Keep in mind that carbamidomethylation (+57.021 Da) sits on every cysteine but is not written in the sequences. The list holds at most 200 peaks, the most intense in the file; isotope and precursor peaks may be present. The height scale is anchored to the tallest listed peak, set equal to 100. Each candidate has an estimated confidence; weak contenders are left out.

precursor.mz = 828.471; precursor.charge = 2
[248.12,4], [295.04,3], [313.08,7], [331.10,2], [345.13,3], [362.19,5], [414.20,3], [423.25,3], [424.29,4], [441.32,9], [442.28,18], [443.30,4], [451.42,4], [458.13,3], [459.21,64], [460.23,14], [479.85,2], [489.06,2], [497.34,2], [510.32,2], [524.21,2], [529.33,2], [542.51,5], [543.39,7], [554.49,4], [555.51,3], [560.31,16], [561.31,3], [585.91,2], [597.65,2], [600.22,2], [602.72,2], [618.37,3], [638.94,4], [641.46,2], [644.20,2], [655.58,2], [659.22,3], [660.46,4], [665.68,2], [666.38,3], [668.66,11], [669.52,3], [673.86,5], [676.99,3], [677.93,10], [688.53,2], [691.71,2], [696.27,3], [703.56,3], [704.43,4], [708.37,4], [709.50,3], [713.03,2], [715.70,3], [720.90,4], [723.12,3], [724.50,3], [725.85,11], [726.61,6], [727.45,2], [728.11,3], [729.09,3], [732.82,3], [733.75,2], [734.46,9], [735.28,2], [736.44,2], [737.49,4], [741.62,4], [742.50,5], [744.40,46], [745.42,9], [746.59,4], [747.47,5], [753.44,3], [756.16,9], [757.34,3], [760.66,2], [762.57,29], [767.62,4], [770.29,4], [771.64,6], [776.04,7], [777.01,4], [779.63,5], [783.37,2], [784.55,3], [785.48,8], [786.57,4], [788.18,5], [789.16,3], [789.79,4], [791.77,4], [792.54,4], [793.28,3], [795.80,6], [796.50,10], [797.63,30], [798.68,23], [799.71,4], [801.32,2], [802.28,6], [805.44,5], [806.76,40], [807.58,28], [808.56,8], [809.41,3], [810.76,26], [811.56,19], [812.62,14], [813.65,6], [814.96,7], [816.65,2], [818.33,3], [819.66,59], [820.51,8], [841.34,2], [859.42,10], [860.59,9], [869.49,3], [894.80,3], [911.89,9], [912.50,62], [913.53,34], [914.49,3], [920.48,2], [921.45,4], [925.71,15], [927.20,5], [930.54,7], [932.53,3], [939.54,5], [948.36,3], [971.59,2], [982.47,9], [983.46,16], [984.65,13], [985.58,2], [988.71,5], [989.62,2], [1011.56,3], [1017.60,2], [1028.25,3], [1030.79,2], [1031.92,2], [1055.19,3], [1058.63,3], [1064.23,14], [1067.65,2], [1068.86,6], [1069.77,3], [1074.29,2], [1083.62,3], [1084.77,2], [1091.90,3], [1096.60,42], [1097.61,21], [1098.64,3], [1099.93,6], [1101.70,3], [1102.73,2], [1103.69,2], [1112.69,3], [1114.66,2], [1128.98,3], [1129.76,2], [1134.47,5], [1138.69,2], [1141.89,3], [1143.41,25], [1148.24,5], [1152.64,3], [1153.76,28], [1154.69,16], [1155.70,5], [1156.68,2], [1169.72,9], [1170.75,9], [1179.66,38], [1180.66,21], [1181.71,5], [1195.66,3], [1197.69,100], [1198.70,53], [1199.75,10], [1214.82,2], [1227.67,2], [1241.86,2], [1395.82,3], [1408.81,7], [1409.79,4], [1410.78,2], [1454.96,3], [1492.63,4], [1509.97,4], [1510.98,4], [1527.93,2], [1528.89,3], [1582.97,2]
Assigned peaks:
  248.12 y2
  345.13 y3-NH3
  362.19 y3
  424.29 b4-H2O
  441.32 y4-H2O
  442.28 b4
  443.30 b4+i
  459.21 y4
  460.23 y4+i
  560.31 y5
  561.31 y5+i
  744.40 y7
  745.42 y7+i
  797.63 b7
  819.66 precursor-H2O²⁺
  859.42 y8
  912.50 b8
  913.53 b8+i
  983.46 b9
  1096.60 b10
  1097.61 b10+i
  1169.72 a11
  1179.66 b11-H2O
  1197.69 b11
  1198.70 b11+i
  1408.81 b13
  1409.79 b13+i
Rank 1: LTARLIEDALTPNTK
Estimated probability: 99%
Other possibilities: none found
Modifications: none
Formula: C72H126N20O24
Calculated mass: 1654.9254 Da
Protein: Probable N-acetyl-LL-diaminopimelate aminotransferase (dapX, P16524)
Protein positions: 149-163
Organism: Bacillus subtilis

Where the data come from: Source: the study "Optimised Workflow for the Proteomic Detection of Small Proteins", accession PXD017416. The biological source of the sample is Bacillus subtilis subsp. subtilis str. 168. The sample: strain: 168 trp+; material: cells; extract: Lys-C digest; method: LTQ Orbitrap Elite, CID. The data were collected using CID fragmentation. Expect fragment mass errors of up to 0.5 m/z.